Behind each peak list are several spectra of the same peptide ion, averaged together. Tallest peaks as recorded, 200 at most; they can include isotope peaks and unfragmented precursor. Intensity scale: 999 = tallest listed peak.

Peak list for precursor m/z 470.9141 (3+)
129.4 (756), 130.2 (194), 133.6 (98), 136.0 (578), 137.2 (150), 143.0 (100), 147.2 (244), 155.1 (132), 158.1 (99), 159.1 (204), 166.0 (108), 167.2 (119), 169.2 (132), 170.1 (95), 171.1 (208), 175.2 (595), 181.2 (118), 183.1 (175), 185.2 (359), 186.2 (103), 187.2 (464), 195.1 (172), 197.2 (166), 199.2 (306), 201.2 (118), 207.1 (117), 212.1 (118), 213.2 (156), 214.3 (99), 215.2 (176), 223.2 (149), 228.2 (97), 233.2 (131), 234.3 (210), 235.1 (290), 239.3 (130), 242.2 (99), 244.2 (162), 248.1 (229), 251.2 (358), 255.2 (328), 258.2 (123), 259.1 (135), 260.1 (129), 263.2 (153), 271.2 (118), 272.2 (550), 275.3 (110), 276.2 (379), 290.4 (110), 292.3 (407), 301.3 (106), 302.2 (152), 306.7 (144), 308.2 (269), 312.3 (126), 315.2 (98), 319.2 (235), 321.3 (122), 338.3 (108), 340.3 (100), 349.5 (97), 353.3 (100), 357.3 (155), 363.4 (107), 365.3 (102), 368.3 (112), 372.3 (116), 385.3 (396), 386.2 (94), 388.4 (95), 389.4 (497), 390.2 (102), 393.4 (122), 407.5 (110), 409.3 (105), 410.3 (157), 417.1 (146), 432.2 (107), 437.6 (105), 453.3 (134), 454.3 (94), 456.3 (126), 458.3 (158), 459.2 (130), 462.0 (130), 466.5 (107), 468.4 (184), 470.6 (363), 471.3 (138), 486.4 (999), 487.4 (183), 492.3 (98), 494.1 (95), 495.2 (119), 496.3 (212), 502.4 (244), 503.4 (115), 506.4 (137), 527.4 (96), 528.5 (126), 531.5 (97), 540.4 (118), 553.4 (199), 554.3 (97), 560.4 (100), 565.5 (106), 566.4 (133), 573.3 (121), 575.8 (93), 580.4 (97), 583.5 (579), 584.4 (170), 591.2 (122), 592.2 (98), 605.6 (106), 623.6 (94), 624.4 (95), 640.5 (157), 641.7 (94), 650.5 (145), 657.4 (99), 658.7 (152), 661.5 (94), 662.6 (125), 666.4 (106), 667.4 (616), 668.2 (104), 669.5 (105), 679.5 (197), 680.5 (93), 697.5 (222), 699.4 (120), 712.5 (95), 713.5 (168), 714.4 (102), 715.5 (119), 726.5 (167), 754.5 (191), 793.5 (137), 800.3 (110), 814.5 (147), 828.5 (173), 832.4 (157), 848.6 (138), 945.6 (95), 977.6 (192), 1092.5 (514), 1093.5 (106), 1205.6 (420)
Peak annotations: y1 at 175.2 | y2 at 272.2 | y3 at 385.3 | y4 at 486.4 | y5 at 583.5 | y5^2 at 292.3 | y7 at 697.5 | y7^2 at 349.5 | y8 at 754.5 | b2 at 251.2 | b3 at 308.2 | b5 at 657.4 | b8 at 828.5 | y1-17 at 158.1 | y2-17 at 255.2 | y4-18 at 468.4 | y5-17 at 566.4 | b2-18 at 233.2 | a2 at 223.2 | imm. Y at 136.0 | imm. W at 159.1 | y4 isotope at 487.4 | y5 isotope at 584.4
Suggested sequence: LHGWYGGGPTLPR (0.99)
Mods: none; Elemental formula: C66H95N19O16; Calculated monoisotopic mass: 1409.7204 Da; Share of listed intensity explained: 26%; Residues whose order the peaks leave open: L1-H2, W4-Y5

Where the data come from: This sample is of Zea mays origin. Frag. method: HCD. The fragment scans are low resolution (about ±0.5 m/z).